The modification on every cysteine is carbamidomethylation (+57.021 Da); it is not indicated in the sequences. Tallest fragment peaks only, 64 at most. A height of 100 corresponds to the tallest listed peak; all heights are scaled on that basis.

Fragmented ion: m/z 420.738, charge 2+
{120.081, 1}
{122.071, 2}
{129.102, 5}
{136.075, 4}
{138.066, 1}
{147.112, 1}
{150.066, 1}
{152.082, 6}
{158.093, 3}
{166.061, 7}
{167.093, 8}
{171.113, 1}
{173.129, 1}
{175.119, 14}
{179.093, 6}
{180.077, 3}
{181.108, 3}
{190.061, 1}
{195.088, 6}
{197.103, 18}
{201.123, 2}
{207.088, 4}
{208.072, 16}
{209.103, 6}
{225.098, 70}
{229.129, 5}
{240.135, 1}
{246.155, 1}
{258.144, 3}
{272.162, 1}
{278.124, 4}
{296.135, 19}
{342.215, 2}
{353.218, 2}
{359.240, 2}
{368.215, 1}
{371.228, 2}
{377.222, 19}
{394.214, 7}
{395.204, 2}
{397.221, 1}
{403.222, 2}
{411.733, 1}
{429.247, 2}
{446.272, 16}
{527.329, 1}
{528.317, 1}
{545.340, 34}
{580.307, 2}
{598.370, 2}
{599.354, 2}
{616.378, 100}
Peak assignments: 158.093 y1-NH3; 171.113 int AV; 173.129 int SL-CO; 175.119 y1; 181.108 int HA-CO; 197.103 a2; 201.123 int SL; 207.088 b2-H2O; 209.103 int HA; 225.098 b2; 229.129 y2-NH3; 240.135 int AVS-H2O; 246.155 y2; 258.144 int AVS; 272.162 int SLA; 278.124 b3-H2O; 296.135 b3; 342.215 y3-NH3; 359.240 y3; 368.215 y7-H2O 2+; 371.228 int AVSL; 377.222 y7 2+; 395.204 b4; 411.733 parent-H2O 2+; 429.247 y4-NH3; 446.272 y4; 527.329 y5-H2O; 528.317 y5-NH3; 545.340 y5; 598.370 y6-H2O; 599.354 y6-NH3; 616.378 y6
Leading candidate: SHAVSLAR - 99%
Modified residues: none
Chemical formula: C35H61N13O11
Calculated mass: 839.4613 Da
Explained intensity: 81%
Bonds covered: 7 of 7
Taxon: Sus scrofa
Observed mass: 839.461 Da
Order taken from the database: none

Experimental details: Peptides were generated by digestion with trypsin. Which instrument and fragmentation? Q Exactive HF and HCD.